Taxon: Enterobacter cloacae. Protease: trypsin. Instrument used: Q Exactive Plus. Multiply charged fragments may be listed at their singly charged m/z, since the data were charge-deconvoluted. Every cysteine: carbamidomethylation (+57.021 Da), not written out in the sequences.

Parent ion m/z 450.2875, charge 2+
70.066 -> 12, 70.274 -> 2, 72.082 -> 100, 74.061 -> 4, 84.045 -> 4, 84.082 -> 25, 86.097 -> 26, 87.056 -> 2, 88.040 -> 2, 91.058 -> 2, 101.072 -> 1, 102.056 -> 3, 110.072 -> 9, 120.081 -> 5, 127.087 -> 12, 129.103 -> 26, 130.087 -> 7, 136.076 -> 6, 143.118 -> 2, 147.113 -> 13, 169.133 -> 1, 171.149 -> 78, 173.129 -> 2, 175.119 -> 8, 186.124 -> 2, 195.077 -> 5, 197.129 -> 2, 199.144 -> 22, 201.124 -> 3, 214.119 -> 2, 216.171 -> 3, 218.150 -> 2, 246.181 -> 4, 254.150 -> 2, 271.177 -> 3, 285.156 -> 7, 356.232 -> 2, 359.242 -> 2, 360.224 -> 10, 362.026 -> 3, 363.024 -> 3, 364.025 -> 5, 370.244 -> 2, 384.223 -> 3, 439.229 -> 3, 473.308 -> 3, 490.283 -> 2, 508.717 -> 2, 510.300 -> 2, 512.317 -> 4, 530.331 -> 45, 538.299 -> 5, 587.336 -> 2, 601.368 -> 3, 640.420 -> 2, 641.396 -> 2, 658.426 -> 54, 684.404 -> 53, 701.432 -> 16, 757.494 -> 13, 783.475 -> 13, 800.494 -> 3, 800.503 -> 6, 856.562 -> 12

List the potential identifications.
1. VVK(carb)GINVK	90%

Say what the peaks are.
ion	m/z
immonium V	72.082
immonium K-NH3	84.082
immonium L/I	86.097
immonium N	87.056
y1-H2O	129.103
y1-NH3	130.087
y1	147.113
a2	171.149
internal-NV-CO	186.124
b2	199.144
internal-NV	214.119
y2	246.181
internal-VK(carb)	271.177
internal-GIN	285.156
y3	360.224
b3	370.244
internal-GINV	384.223
y4	473.308
y5	530.331
y6-NH3	684.404
y6	701.432
y7-NH3	783.475
y7	800.503

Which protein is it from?
Phenylalanine--tRNA ligase beta subunit (pheT, A0A4Q2E862), residues 220 to 227 (not unique: other genes encoding it, 1).

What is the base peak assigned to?
m/z 72.082 represents immonium V, namely the immonium ion of valine.

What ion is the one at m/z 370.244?
It is b3 at m/z 370.244: the first 3 residues (VVK), charge 1+.

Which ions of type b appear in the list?
b2 and b3.